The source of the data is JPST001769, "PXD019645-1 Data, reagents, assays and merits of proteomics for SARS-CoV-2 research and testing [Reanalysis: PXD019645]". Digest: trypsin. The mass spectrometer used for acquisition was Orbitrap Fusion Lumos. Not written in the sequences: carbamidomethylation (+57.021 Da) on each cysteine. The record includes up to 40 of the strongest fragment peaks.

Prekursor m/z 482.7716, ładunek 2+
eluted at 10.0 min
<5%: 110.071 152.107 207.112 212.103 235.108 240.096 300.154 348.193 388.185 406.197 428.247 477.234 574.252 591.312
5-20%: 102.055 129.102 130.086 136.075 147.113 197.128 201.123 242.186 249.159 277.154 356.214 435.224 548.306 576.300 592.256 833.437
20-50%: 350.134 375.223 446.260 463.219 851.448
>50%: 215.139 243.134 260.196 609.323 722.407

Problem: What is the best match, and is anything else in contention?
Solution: LEIYADLK
Probability: 99%

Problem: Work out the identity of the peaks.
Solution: 102.055 (imm(E)) | 129.102 (y1-H2O) | 130.086 (y1-NH3) | 136.075 (imm(Y)) | 147.113 (y1) | 207.112 (int YA-CO) | 215.139 (a2) | 235.108 (int YA) | 242.186 (y2-H2O) | 243.134 (b2) | 249.159 (int IY-CO) | 260.196 (y2) | 277.154 (int IY) | 300.154 (int ADL) | 348.193 (int IYA) | 350.134 (int YAD) | 356.214 (b3) | 375.223 (y3) | 388.185 (int EIY-H2O) | 406.197 (int EIY) | 428.247 (y4-H2O) | 446.260 (y4) | 463.219 (int IYAD) | 477.234 (int EIYA) | 591.312 (y5-H2O) | 609.323 (y5) | 722.407 (y6) | 833.437 (y7-H2O) | 851.448 (y7)

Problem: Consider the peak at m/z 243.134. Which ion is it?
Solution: m/z 243.134 represents b2, namely the first 2 residues (LE), charge 1+.

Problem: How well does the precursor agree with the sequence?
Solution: Theoretical m/z = 482.7711, thus error = +1.0 ppm.